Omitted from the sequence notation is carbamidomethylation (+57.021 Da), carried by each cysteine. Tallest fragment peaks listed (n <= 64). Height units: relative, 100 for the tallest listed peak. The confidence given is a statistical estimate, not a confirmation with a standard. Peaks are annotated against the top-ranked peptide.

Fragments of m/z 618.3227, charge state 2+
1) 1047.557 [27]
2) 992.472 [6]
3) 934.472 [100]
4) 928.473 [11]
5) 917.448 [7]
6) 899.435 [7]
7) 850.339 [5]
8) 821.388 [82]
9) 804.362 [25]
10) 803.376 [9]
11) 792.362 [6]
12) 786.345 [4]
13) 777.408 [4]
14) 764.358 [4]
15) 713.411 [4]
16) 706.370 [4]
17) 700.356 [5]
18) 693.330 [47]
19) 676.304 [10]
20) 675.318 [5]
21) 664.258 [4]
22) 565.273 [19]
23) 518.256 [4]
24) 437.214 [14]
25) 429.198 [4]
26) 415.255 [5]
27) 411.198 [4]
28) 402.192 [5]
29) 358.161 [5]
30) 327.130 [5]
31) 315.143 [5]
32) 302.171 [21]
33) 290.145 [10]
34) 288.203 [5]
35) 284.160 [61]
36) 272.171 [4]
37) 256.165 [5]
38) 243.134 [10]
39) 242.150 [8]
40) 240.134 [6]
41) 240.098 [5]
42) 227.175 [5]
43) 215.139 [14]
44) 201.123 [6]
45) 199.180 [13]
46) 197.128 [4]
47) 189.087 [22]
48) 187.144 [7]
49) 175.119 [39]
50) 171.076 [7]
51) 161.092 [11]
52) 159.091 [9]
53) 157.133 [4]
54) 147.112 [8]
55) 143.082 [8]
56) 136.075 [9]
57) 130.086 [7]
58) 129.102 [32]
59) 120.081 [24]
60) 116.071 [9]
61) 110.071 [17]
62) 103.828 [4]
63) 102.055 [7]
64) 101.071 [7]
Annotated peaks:
175.119  y1
290.145  y2
437.214  y3
565.273  y4
693.330  y5
821.388  y6
411.198  y6++
934.472  y7
1047.557  y8
189.087  b2
302.171  b3
415.255  b4
676.304  y5-NH3
804.362  y6-NH3
917.448  y7-NH3
171.076  b2-H2O
284.160  b3-H2O
161.092  a2
187.144  internal TI-CO
197.128  internal TI-H2O
199.180  internal IL-CO
215.139  internal TI
227.175  internal IL
242.150  internal LQ
101.071  imm(Q)
120.081  imm(F)
Plausible peptides: {"STILQQQFN(+0.98)R": "99%"}
Error: +0.2 ppm | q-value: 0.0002 | Measured neutral mass: 1234.631 Da | Order taken from the database: S1-T2

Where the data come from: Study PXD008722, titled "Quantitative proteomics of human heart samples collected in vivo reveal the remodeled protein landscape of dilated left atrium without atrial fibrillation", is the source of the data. Taxonomy: Homo sapiens. The sample: material: right atrium biopsy; clinical group: mitral valve regurgitation; fraction: 10. Proteolytic enzyme: trypsin. Setup: Q Exactive, HCD.